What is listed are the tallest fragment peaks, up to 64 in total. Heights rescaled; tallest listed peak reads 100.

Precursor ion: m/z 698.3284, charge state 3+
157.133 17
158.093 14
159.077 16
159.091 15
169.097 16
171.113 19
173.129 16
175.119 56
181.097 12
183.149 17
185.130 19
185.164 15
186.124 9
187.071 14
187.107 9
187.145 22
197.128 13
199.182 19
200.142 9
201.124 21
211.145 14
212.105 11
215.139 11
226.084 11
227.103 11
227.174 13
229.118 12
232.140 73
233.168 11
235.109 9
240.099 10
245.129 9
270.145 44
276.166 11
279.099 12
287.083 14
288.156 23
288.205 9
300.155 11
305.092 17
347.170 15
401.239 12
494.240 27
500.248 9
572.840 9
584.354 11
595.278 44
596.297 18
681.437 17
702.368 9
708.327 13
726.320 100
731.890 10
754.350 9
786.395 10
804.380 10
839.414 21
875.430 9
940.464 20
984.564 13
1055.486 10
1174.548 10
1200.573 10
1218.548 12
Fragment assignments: 175.119: y1 +R; 232.140: y2 +G; 347.170: y3 +D; 494.240: y4 +F; 595.278: y5 +T; 726.320: y6 +M; 839.414: y7 +I; 940.464: y8 +T; 1055.486: y9 +D; 1218.548: y10 +Y; 288.156: b3 +SSL; 401.239: b4 +I; 804.380: b8; 875.430: b9 +A; 158.093: y1-NH3; 708.327: y6-H2O; 270.145: b3-H2O; 786.395: b8-H2O; 169.097: int. SV-H2O; 171.113: int. VA; 173.129: int. SL-CO; 187.107: int. SV; 187.145: int. TI-CO; 197.128: int. TI-H2O; 199.182: int. LI-CO; 201.124: int. SL; 215.139: int. TI; 227.174: int. LI; 235.109: int. AY; 279.099: int. YD; 287.083: int. C(+57.02)GS-H2O; 305.092: int. C(+57.02)GS
Best hit: SSLIC(+57.02)GSVAYDTIMTFDGR
Probability correct: 99%
Elemental formula: C89H141N23O31S2; Calculated monoisotopic mass: 2091.9605 Da; Bond coverage: 13 of 18; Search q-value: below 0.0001; From protein: Carbohydrate kinase, PfkB family (Rmet_3069, Q1LIT5); Position in protein: 2-20; Observed mass: 2091.963 Da

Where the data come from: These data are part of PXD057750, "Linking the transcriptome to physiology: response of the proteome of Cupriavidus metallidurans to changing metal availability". Organism of origin: Cupriavidus metallidurans CH34. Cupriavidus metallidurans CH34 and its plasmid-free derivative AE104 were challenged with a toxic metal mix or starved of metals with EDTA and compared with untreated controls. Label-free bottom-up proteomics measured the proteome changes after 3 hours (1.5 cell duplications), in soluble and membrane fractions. Conditions of this sample: medium: Tris-buffered mineral salt medium with sodium gluconate. The digestion used trypsin. These are HCD spectra acquired on Orbitrap Exploris 480.